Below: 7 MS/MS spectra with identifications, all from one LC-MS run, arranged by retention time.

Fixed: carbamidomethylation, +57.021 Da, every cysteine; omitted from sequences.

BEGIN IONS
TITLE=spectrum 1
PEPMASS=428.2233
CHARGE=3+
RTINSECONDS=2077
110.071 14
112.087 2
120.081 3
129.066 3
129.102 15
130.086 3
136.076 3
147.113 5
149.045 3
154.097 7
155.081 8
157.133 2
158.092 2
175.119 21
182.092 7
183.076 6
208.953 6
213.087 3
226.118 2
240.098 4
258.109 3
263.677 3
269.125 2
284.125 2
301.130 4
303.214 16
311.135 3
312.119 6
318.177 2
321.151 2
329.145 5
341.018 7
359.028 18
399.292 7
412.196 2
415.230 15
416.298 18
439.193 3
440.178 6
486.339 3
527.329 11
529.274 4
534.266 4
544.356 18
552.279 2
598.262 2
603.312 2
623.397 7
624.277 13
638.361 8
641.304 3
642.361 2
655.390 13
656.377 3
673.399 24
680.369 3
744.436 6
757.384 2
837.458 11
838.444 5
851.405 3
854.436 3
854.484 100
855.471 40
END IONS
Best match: KYHPDINPGNK [90%]
Fragment assignments: 110.07 [imm(H)], 129.10 [y1-H2O], 130.09 [y1-NH3], 136.08 [imm(Y)], 147.11 [y1], 318.18 [y3], 412.20 [b3-NH3], 415.23 [y4], 529.27 [y5], 624.28 [b5-NH3], 641.30 [b5], 642.36 [y6], 757.38 [y7], 851.41 [b7-NH3], 854.44 [y8]

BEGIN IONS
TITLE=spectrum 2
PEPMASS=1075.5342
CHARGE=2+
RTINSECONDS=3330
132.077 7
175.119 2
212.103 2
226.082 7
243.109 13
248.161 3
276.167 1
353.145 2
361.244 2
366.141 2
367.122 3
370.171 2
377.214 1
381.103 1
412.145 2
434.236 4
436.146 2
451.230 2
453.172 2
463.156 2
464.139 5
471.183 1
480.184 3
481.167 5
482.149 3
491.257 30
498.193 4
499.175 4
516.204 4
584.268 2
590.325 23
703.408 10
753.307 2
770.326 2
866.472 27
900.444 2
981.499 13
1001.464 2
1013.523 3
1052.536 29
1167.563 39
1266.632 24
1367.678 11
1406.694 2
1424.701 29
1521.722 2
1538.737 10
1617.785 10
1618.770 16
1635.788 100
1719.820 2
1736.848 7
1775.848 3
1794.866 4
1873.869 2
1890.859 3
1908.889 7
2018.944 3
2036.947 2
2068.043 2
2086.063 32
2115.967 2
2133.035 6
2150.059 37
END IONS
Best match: TGEVVREELGM(ox)TEDQVLTK [90%]
Fragment assignments: 248.16 [y2], 361.24 [y3], 703.41 [y6], 900.44 [b8], 1013.52 [b9], 1052.54 [b10-H2O], 2150.06 [prec]

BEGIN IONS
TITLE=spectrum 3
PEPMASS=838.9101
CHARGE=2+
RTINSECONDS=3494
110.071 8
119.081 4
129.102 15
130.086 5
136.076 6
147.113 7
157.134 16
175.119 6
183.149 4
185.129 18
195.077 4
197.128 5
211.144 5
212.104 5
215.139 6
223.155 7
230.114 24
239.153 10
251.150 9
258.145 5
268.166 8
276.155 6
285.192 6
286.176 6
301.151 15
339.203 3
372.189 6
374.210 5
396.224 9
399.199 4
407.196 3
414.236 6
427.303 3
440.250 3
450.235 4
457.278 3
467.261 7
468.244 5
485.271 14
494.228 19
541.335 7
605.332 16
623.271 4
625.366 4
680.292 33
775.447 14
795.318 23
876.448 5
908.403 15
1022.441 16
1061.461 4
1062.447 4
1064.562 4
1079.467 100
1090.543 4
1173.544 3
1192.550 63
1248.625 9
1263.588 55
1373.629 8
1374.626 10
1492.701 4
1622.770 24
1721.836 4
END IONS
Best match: ALTQALGNLDGESMEK [99%]
Fragment assignments: 129.10 [y1-H2O], 130.09 [y1-NH3], 147.11 [y1], 157.13 [a2], 185.13 [b2], 197.13 [int(LT-H2O)], 212.10 [int(TQ-H2O)], 215.14 [int(LT)], 230.11 [int(TQ)], 258.15 [y2-H2O], 268.17 [b3-H2O], 276.16 [y2], 286.18 [b3], 301.15 [int(TQA)], 396.22 [b4-H2O], 407.20 [y3], 414.24 [b4], 457.28 [a5], 467.26 [b5-H2O], 468.24 [b5-NH3], 485.27 [b5], 494.23 [y4], 623.27 [y5], 680.29 [y6], 795.32 [y7], 908.40 [y8], 1022.44 [y9], 1061.46 [y10-H2O], 1062.45 [y10-NH3], 1079.47 [y10], 1192.55 [y11], 1263.59 [y12], 1373.63 [y13-H2O], 1374.63 [y13-NH3], 1492.70 [y14]

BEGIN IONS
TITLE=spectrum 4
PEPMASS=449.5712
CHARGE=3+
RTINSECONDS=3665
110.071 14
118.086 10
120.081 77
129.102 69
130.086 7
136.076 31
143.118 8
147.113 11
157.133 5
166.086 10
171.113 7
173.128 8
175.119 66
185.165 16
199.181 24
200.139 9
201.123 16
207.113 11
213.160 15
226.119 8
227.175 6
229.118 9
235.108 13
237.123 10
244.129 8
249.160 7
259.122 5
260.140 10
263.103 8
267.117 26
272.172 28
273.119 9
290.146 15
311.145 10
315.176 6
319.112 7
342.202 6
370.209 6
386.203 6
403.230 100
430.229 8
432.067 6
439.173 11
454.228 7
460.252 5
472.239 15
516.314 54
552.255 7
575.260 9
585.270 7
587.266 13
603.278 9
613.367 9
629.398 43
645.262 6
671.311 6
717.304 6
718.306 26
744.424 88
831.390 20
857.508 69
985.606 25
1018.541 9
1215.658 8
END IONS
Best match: MDDKLDLILDR [99%]
Fragment assignments: 175.12 [y1], 199.18 [int(LI-CO)], 201.12 [int(LD-CO)], 227.18 [int(LI)], 229.12 [int(LD)], 244.13 [int(DK)], 273.12 [y2-NH3], 290.15 [y2], 342.20 [int(LDL)], 386.20 [y3-NH3], 403.23 [y3], 472.24 [int(DDKL)], 516.31 [y4], 585.27 [b5-H2O], 603.28 [b5], 629.40 [y5], 718.31 [b6], 744.42 [y6], 831.39 [b7], 857.51 [y7], 985.61 [y8], 1215.66 [y10]

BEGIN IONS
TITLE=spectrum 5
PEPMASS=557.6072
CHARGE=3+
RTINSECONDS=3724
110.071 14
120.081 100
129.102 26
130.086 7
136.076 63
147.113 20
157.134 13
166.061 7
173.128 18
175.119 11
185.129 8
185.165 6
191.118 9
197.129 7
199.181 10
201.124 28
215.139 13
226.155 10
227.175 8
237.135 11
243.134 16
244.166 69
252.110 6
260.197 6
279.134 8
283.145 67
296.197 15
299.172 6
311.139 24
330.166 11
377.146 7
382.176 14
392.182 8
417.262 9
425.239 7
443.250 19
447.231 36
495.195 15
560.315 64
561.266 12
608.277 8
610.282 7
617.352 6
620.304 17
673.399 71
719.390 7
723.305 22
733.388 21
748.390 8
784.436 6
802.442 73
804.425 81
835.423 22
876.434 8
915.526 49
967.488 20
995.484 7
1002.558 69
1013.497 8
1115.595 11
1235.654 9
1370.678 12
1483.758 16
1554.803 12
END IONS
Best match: NHENIDISMEDLIK [90%]
Fragment assignments: 110.07 [imm(H)], 129.10 [y1-H2O], 130.09 [y1-NH3], 147.11 [y1], 252.11 [b2], 260.20 [y2], 495.20 [b4], 608.28 [b5], 617.35 [y5], 723.31 [b6], 748.39 [y6], 835.42 [y7]

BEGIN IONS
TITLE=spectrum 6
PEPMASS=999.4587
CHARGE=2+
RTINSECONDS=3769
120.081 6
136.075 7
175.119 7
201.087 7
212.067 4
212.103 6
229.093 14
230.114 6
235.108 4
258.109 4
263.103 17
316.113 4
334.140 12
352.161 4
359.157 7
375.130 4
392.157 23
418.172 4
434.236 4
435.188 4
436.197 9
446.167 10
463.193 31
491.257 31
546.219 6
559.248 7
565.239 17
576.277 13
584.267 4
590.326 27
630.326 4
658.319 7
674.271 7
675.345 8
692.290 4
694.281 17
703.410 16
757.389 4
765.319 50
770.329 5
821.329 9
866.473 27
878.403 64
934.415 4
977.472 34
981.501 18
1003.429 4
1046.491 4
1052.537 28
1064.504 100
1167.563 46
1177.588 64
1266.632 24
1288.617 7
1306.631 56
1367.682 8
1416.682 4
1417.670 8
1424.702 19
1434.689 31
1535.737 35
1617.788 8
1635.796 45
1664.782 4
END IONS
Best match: FDAETQELSVIAEECTR [99%]
Fragment assignments: 120.08 [imm(F)], 175.12 [y1], 201.09 [int(AE)], 212.10 [int(TQ-H2O)], 230.11 [int(TQ)], 235.11 [a2], 258.11 [int(QE)], 263.10 [b2], 316.11 [int(DAE)], 334.14 [b3], 359.16 [int(ETQ)], 436.20 [y3], 546.22 [b5-H2O], 565.24 [y4], 674.27 [b6-H2O], 692.29 [b6], 694.28 [y5], 765.32 [y6], 821.33 [b7], 878.40 [y7], 934.42 [b8], 977.47 [y8], 1003.43 [b9-H2O], 1046.49 [y9-H2O], 1064.50 [y9], 1177.59 [y10], 1288.62 [y11-H2O], 1306.63 [y11], 1416.68 [y12-H2O], 1417.67 [y12-NH3], 1434.69 [y12], 1535.74 [y13], 1664.78 [y14]

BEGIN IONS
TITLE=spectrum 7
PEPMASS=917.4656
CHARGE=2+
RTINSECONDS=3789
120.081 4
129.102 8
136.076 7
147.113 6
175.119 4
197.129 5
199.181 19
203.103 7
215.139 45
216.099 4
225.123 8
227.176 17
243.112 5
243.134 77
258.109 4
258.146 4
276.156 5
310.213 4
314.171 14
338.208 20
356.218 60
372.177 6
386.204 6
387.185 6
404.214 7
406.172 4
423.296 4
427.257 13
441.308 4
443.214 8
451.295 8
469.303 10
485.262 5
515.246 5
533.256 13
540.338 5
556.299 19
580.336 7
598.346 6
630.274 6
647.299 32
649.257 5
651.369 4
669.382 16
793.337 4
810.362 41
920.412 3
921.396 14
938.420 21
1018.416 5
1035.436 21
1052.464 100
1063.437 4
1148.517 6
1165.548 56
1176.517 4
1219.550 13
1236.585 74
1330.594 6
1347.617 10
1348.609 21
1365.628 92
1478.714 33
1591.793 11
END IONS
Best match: EILIEAINQYNEQEK [99%]
Fragment assignments: 129.10 [y1-H2O], 136.08 [imm(Y)], 147.11 [y1], 199.18 [int(IL-CO)], 215.14 [a2], 225.12 [b2-H2O], 227.18 [int(IL)], 243.13 [b2], 258.11 [int(EQ)], 258.15 [y2-H2O], 276.16 [y2], 314.17 [int(IEA)], 338.21 [b3-H2O], 356.22 [b3], 386.20 [y3-H2O], 387.19 [y3-NH3], 404.21 [y3], 406.17 [int(NQY)], 427.26 [int(LIEA)], 441.31 [a4], 451.30 [b4-H2O], 469.30 [b4], 515.25 [y4-H2O], 533.26 [y4], 580.34 [b5-H2O], 598.35 [b5], 630.27 [y5-NH3], 647.30 [y5], 651.37 [b6-H2O], 669.38 [b6], 793.34 [y6-NH3], 810.36 [y6], 920.41 [y7-H2O], 921.40 [y7-NH3], 938.42 [y7], 1035.44 [y8-NH3], 1052.46 [y8], 1148.52 [y9-NH3], 1165.55 [y9], 1219.55 [y10-NH3], 1236.59 [y10], 1347.62 [y11-H2O], 1348.61 [y11-NH3], 1365.63 [y11], 1478.71 [y12], 1591.79 [y13]

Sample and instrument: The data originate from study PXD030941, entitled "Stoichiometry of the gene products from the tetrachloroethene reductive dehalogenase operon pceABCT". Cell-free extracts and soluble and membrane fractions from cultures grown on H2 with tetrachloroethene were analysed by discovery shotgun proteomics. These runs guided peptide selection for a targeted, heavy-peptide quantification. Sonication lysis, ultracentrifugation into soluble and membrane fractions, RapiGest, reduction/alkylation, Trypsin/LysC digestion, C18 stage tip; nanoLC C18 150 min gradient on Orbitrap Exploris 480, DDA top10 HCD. The proteins had been digested by trypsin. The data come from Orbitrap Exploris 480.